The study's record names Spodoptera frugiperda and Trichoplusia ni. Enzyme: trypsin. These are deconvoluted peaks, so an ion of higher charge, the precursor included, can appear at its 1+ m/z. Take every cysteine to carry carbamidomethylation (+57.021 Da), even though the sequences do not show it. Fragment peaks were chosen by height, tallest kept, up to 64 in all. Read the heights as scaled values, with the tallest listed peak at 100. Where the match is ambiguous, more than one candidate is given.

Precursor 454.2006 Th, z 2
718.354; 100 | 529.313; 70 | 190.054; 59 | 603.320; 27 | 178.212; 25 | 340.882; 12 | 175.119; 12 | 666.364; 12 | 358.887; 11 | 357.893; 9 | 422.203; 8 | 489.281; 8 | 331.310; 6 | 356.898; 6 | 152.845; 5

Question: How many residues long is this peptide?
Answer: Length: 7 residues.

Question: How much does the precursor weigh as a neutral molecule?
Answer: Taking the proton mass 1.00728 off the m/z and then multiplying by 2 gives 906.387 Da.

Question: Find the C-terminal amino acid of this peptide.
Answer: Arginine (R).

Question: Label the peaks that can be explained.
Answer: y1 at 175.119 | b1 at 190.054 | precursor-CH4SO++ at 422.203 | y4 at 489.281 | y5 at 603.320 | y6 at 718.354

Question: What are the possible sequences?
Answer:
- (+42.01)-M(+15.99)DNSNLR	near certain, 98%

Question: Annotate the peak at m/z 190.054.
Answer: m/z 190.054 is due to b1, that is, the first residue (M), charge 1+.

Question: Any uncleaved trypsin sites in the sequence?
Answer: No, none.

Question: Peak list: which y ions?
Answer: y1, y4, y5 and y6.

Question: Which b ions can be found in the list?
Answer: b1.